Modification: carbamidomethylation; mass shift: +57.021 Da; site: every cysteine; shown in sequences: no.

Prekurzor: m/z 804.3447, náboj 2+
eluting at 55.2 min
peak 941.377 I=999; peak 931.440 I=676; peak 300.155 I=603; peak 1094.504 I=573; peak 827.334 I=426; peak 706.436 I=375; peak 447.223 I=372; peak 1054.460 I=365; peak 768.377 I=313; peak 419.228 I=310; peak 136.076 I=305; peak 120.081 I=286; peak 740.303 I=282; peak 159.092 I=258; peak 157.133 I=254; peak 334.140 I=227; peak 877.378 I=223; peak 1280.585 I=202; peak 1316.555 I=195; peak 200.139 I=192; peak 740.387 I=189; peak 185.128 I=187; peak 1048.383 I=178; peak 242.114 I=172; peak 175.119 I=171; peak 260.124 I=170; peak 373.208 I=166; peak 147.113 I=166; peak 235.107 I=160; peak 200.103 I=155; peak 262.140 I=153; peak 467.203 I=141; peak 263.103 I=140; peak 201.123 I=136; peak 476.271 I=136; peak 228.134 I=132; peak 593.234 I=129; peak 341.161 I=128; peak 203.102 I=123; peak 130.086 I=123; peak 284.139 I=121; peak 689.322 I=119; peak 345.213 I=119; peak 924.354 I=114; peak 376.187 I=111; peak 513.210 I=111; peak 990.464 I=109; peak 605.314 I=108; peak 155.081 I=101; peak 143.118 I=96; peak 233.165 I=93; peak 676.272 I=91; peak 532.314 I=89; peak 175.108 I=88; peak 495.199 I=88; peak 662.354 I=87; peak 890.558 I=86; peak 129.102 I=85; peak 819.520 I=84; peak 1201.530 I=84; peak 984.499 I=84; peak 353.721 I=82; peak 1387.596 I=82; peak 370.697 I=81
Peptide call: IADFLNSFDM[Dioxidation]SCR (40%)
Measured neutral mass: 1606.675 Da
Marked peaks: 120.081 [immonium F], 157.133 [a2], 175.119 [y1], 185.128 [b2], 300.155 [b3], 419.228 [a4], 447.223 [b4], 1048.383 [y8]

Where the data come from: The material is from Homo sapiens. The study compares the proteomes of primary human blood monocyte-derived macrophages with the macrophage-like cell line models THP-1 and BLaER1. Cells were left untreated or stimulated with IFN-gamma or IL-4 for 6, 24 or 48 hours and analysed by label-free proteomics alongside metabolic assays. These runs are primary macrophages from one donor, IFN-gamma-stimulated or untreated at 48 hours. Experimental condition: material: PBMC-derived macrophages; treatment: IFN-gamma; dose: 10 ng/mL; time: 48 h; medium: RPMI-1640 with 5% human serum and M-CSF. Cleaved with trypsin. Tandem mass spectra were obtained on Orbitrap Exploris 480 by means of HCD fragmentation.